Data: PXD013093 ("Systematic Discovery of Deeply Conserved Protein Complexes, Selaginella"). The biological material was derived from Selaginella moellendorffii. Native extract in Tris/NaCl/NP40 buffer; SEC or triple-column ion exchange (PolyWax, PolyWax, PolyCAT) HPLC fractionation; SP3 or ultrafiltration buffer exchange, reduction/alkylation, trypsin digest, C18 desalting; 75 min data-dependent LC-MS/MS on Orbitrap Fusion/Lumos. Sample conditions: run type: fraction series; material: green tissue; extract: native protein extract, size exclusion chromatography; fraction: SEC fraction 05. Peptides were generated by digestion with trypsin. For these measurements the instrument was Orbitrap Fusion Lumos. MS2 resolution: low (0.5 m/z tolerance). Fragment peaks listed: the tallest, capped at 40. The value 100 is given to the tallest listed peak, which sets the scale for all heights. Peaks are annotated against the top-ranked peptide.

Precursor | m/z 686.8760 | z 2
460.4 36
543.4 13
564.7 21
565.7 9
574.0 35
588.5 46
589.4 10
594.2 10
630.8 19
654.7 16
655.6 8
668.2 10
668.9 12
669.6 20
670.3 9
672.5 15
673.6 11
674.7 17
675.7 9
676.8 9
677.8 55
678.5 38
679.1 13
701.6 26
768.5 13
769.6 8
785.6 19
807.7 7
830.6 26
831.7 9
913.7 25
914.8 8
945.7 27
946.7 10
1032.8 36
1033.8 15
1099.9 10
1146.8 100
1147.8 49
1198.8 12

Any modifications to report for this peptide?
The answer is no.

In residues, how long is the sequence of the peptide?
A total of 12 residues.

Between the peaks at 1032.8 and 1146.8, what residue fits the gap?
The interval measures 114.0 and matches asparagine (N), residue mass 114.0.

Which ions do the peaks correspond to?
ion	m/z
y10	1146.8
parent-18^2	677.8
y10+i	1147.8
y5	588.5
y4	460.4
y9	1032.8
y10^2	574.0
y8	945.7
y7	830.6
y6	701.6
b8	913.7
y11^2	630.8
b7	785.6
y9+i	1033.8
b6	672.5
b5	543.4
b7-17	768.5
b11	1198.8
b10	1099.9
y8+i	946.7
y5+i	589.4
y7+i	831.7
b8+i	914.8
b7-17+i	769.6

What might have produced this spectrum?
IINSDEIQSVVR
How sure: 0.99

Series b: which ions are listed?
b5, b6, b7, b8, b10 and b11.

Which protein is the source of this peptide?
Large ribosomal subunit protein uL4 C-terminal domain-containing protein (SELMODRAFT_144235, D8R5D6), residues 297 to 308 (not unique: other genes encoding it, 1).

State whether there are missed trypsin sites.
It has none.

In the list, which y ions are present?
y4, y5, y6, y7, y8, y9, y10 and y11.